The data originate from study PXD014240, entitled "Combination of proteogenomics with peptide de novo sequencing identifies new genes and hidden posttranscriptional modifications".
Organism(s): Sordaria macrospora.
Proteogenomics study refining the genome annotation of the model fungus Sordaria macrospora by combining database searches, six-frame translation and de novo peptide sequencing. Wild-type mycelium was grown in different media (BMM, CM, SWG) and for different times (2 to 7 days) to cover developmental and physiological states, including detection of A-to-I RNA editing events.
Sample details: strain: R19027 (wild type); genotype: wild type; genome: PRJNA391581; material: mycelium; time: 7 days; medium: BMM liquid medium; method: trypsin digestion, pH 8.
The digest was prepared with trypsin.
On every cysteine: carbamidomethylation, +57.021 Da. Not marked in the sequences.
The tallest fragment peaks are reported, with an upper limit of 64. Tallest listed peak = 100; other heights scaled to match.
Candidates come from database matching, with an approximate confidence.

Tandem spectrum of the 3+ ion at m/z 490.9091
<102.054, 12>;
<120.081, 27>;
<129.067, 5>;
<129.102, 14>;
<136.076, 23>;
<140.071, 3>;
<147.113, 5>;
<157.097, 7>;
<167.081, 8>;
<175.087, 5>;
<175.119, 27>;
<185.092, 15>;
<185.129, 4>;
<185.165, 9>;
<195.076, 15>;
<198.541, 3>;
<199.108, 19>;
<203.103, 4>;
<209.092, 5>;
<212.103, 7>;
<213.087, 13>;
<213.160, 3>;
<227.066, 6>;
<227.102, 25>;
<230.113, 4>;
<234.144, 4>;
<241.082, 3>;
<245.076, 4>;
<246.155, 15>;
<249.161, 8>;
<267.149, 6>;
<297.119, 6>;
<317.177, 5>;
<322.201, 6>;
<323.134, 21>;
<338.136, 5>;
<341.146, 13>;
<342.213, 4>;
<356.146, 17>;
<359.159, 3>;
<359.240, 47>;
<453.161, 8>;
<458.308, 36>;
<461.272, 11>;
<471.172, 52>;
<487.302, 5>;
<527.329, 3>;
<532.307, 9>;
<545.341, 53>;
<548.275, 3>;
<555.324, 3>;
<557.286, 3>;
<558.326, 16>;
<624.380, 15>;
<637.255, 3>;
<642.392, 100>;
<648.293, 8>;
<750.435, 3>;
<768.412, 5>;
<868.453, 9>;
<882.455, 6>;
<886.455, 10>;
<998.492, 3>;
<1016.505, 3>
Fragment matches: 175.12: y1 +R | 246.16: y2 +A | 359.24: y3 +L | 458.31: y4 +V | 545.34: y5 +S | 642.39: y6 +P | 886.46: y8 +ED | 359.16: b3 +ETQ | 342.21: y3-NH3 | 527.33: y5-H2O | 624.38: y6-H2O | 868.45: y8-H2O | 548.28: y10-NH3 2+ | 213.09: b2-H2O | 341.15: b3-H2O | 102.05: a1 | 203.10: a2 | 157.10: int(PS-CO) | 167.08: int(PS-H2O) | 185.09: int(PS) | 185.13: int(LA) | 185.17: int(VL-CO) | 199.11: int(PE-CO) | 209.09: int(PE-H2O) | 212.10: int(TQ-H2O) | 213.16: int(VL) | 227.07: int(ED-H2O) | 227.10: int(PE) | 230.11: int(TQ) | 245.08: int(ED) | 338.14: int(PEE-H2O) | 356.15: int(PEE) | 471.17: int(PEED)
Peptide: ETQPEEDPSVLAR (high, 99%)
Modifications: none; Backbone bonds with an ion: 8 of 12; Taxon: Sordaria macrospora